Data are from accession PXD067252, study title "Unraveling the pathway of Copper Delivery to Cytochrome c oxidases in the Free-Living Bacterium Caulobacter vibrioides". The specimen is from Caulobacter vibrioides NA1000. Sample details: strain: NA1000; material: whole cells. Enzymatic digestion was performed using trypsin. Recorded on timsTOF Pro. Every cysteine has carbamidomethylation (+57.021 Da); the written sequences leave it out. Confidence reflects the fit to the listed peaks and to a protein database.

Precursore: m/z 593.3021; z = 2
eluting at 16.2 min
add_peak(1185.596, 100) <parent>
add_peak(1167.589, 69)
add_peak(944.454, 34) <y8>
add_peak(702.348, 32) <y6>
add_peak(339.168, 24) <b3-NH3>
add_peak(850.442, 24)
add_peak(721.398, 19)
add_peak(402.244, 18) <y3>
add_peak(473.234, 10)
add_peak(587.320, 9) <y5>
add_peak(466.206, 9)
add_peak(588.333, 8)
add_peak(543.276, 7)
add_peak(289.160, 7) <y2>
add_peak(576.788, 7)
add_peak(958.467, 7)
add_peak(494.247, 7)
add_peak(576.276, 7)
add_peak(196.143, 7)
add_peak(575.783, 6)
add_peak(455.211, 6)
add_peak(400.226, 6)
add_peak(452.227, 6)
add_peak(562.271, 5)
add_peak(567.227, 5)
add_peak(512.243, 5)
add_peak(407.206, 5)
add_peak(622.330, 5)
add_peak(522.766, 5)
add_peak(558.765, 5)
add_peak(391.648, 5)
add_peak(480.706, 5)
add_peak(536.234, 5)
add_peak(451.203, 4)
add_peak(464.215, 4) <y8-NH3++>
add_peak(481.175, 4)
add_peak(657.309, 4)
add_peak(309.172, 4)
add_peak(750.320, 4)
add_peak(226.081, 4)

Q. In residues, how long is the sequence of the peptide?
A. Length: 10 residues.

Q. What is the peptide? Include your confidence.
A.
* QINQDGQLNR - 99%

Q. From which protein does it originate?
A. TonB-dependent outer membrane receptor ChvT (chvT, A0A0H3CCA6), residues 191 to 200.

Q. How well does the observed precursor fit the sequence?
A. The error is -0.1 ppm, given a calculated m/z of 593.3022.

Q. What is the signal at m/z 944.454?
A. m/z 944.454 is due to y8, that is, the last 8 residues (NQDGQLNR), charge 1+.